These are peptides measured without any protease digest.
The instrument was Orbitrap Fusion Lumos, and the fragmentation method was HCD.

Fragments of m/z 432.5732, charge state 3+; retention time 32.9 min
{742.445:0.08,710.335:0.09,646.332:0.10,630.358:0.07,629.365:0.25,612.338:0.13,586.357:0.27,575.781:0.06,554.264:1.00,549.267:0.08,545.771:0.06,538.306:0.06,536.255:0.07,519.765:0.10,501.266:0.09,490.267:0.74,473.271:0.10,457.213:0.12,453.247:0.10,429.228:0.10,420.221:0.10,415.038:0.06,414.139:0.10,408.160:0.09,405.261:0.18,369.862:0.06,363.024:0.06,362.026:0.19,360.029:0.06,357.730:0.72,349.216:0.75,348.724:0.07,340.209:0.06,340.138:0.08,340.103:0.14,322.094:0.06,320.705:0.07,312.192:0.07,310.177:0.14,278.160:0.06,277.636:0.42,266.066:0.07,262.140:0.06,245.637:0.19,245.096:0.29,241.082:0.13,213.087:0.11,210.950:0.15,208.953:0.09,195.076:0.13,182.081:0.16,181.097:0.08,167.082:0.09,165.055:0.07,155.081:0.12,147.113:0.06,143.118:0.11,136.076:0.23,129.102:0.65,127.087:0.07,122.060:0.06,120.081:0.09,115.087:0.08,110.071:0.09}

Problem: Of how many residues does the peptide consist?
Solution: 11 residues long.

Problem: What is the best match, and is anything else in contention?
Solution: KLKSDGIPM[+15.9949]YK
Match confidence: 0.99
Could also be: n/a

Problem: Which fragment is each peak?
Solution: 147.113 -> y1, 310.177 -> y2, 457.213 -> y3, 554.264 -> y4, 277.636 -> y4²⁺, 629.365 -> b6, 742.445 -> b7, 129.102 -> y1-H2O, 490.267 -> y4-CH4SO, 536.255 -> y4-H2O, 245.637 -> y4-CH4SO²⁺, 278.160 -> b5-NH3²⁺, 612.338 -> b6-NH3, 408.160 -> int PM[+15.9949]Y, 136.076 -> imm Y

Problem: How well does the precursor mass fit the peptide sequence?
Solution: Calc. m/z 432.5724, error +1.7 ppm.

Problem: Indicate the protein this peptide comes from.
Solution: Testin (TES, Q9UGI8), residues 78 to 88.